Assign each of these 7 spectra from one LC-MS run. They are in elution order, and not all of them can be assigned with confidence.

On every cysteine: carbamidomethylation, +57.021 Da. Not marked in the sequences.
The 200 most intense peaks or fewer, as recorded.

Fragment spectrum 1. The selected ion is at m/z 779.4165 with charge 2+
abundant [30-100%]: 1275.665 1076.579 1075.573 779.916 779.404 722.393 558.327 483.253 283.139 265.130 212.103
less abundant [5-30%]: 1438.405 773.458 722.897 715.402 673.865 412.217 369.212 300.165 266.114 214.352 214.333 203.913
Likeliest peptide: NPAK[+72.0211]SNTSKPNTVK, 0.40
Annotated peaks: 212.103 = b2 | 265.130 = b3-18 | 266.114 = b3-17 | 283.139 = b3 | 369.212 = PAK[+72.0211] internal | 412.217 = PNTV internal | 483.253 = b4 | 558.327 = y5 | 673.865 = y12^2 | 722.393 = y13^2 | 722.897 = y13^2 M+1 | 773.458 = y7 | 1075.573 = y10 | 1076.579 = y10 M+1

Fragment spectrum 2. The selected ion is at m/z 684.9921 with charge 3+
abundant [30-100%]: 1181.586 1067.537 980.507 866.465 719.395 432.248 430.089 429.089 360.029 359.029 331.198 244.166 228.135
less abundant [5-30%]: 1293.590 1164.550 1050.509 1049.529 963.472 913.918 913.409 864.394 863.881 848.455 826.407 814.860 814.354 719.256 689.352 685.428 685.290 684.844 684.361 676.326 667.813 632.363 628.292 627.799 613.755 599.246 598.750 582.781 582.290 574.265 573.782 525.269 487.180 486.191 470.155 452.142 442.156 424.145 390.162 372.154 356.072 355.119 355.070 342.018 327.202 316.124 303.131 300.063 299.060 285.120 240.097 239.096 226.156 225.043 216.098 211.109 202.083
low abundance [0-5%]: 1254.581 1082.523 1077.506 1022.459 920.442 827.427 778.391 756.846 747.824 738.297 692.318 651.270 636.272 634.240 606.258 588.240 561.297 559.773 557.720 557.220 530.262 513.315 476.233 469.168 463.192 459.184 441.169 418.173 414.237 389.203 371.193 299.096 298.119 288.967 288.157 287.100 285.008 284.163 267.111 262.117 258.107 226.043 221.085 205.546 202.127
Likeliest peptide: VQVVDEEGDQQHQEGK[+72.0211]R, 0.40
Annotated peaks: 211.109 = b2-17 | 228.135 = b2 | 327.202 = b3 | 432.248 = y3 | 561.297 = y4 | 627.799 = y10^2 | 689.352 = y5 | 692.318 = y11^2 | 747.824 = y12-18^2 | 756.846 = y12^2 | 814.354 = y13^2 | 814.860 = y13^2 M+1 | 826.407 = y6 | 863.881 = y14^2 | 913.409 = y15^2 | 913.918 = y15^2 M+1 | 1082.523 = y8 | 1254.581 = y10

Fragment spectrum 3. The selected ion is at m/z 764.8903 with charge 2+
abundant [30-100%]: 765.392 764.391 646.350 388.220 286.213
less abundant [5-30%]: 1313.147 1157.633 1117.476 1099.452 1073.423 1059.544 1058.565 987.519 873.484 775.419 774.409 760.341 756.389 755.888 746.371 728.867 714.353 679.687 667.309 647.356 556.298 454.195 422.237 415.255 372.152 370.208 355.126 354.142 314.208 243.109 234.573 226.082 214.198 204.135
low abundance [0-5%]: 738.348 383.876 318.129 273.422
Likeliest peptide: QNEVANVQPSSK[+72.0211]R, 0.90
Calculated monoisotopic mass: 1527.7641 Da; Precursor error: +1.3 ppm; Explained intensity: 34%; Order taken from the database: Q1-N2, P9-R13
Annotated peaks: 226.082 = b2-17 | 243.109 = b2 | 354.142 = b3-18 | 355.126 = b3-17 | 372.152 = b3 | 454.195 = b4-17 | 646.350 = y5 | 647.356 = y5 M+1 | 738.348 = b7-17 | 755.888 = parent-18^2 | 756.389 = parent-18^2 M+1 | 774.409 = y6 | 873.484 = y7 | 987.519 = y8 | 1058.565 = y9 | 1157.633 = y10

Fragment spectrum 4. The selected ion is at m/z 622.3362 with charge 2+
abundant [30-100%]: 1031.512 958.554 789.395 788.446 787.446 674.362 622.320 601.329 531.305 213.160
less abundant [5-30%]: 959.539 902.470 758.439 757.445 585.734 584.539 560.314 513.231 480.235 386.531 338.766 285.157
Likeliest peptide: LVEIDNGK[+72.0211]QR, 0.75
Annotated peaks: 213.160 = b2 | 560.314 = y4 | 674.362 = y5 | 902.470 = y7 | 1031.512 = y8

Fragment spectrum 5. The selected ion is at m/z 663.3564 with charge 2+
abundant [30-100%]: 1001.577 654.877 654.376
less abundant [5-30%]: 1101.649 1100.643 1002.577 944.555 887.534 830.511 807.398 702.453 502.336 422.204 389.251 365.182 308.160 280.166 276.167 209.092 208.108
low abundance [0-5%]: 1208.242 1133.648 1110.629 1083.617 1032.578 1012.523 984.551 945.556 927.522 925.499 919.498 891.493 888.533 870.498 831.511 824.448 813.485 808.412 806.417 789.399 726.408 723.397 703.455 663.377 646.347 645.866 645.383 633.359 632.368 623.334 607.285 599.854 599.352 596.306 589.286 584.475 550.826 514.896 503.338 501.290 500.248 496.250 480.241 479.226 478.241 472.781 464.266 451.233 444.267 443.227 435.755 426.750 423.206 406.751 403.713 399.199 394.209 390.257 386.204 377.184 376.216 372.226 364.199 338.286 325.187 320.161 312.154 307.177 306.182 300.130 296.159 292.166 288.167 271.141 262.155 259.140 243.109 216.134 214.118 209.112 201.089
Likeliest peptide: no confident match

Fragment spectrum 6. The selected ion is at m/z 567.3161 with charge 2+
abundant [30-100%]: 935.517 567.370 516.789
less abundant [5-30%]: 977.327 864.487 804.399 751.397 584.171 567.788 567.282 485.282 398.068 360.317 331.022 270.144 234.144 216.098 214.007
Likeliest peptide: TPALK[+72.0211]MSVSK, 0.75; TPALKMSVSK[+72.0211], 0.05
Annotated peaks, taking the likeliest candidate: 234.144 = y2 | 270.144 = b3 | 516.789 = y9^2 | 751.397 = y6 | 864.487 = y7 | 935.517 = y8

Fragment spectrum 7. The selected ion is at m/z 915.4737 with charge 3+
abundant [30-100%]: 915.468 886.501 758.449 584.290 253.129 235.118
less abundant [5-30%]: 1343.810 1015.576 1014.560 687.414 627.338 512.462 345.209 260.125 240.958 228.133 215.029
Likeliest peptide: INAQK[+72.0211]NLGIESQDVM[+15.9949]QQATNAILR selected as M+1, 0.35
Annotated peaks: 228.133 = b2 | 627.338 = b5 | 687.414 = y6 | 758.449 = y7 | 886.501 = y8 | 1014.560 = y9

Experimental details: In terms of species, the sample is from Homo sapiens. Experimental condition: strain: HepG2; material: cells; health: hepatoblastoma; genotype: SIRT1 knockout; extract: lysine lactylation peptide enrichment (pan anti-Kla). The digest was prepared with trypsin. Precursors were fragmented using HCD; instrument: Q Exactive HF.